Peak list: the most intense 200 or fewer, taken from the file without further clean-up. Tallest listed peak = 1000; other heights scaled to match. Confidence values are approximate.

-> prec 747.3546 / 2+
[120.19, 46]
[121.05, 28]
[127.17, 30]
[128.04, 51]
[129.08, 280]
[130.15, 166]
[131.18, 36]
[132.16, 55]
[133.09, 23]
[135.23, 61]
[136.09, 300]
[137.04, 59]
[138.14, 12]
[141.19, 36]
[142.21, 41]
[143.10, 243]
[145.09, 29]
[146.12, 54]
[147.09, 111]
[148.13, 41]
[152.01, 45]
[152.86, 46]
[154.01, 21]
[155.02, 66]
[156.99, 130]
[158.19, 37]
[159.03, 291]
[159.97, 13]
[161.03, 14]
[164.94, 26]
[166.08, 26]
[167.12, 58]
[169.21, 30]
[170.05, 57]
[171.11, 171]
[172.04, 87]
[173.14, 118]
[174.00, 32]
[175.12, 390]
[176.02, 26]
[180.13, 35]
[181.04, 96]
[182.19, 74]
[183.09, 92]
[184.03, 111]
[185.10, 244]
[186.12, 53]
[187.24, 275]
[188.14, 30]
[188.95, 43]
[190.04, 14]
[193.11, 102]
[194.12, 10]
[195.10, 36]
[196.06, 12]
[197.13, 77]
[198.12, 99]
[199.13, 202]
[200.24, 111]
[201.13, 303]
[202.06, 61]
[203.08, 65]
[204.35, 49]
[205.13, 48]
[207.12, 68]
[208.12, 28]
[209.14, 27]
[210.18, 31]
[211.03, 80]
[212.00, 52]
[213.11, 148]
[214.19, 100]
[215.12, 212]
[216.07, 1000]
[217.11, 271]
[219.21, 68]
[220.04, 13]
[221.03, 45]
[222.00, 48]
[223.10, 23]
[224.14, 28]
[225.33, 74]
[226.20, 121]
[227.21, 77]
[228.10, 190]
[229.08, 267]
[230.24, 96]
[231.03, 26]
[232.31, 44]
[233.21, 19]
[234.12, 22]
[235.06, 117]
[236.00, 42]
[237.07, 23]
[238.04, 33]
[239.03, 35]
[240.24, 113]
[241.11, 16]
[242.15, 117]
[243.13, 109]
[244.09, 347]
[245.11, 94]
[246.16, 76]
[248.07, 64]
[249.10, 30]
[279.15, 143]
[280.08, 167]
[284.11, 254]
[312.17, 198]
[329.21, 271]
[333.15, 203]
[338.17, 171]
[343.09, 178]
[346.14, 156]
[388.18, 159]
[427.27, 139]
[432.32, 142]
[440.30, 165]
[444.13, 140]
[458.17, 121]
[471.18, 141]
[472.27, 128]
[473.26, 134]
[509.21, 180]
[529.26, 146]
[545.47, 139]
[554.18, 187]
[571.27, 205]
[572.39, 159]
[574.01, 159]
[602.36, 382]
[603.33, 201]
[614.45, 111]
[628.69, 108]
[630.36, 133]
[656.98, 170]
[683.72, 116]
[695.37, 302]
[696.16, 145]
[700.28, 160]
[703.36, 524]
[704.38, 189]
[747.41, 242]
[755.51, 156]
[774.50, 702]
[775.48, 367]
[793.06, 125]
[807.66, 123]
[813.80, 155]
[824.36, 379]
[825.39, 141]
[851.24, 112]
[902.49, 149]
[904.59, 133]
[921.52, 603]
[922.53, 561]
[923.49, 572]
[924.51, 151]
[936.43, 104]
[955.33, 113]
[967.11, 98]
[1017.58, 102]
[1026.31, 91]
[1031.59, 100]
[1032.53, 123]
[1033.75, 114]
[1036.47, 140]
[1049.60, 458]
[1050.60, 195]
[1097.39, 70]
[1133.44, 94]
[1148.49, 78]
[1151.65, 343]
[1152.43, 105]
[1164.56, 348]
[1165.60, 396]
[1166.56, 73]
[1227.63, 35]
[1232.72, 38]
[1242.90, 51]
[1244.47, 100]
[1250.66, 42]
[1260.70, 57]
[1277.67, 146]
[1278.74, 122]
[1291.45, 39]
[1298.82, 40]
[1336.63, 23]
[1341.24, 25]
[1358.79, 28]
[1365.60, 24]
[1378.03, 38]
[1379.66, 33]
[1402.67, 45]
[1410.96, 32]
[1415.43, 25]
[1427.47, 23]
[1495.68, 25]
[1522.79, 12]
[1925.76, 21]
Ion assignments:
175.12 y1+
346.14 y3+
509.21 y4+
695.37 y5+
824.36 y6+
923.49 y7+
1036.47 y8+
1151.65 y9+
1250.66 y10+
1379.66 y11+
244.09 b3+
343.09 b4+
458.17 b5+
571.27 b6+
1148.49 b10+
329.21 y3-NH3+
1232.72 y10-H2O+
216.07 a3+
136.09 Imm-Y
159.03 Imm-W
825.39 y6+ isotope
924.51 y7+ isotope
Matches: {"GGEVDLVEWYGNR": "99%"}
Formula: C66H96N18O22
Calculated mass: 1492.6947 Da
Mass error: -0.0 ppm
Share of listed intensity explained: 22%

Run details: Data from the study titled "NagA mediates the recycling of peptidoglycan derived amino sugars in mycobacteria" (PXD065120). Taxon: Mycolicibacterium smegmatis. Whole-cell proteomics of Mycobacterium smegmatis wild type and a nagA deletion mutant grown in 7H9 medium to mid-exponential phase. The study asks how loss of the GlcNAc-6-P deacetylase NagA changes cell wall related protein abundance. Protease used: trypsin. Instrument used: Orbitrap Fusion. Low-resolution MS/MS; allow 0.5 m/z on fragment masses.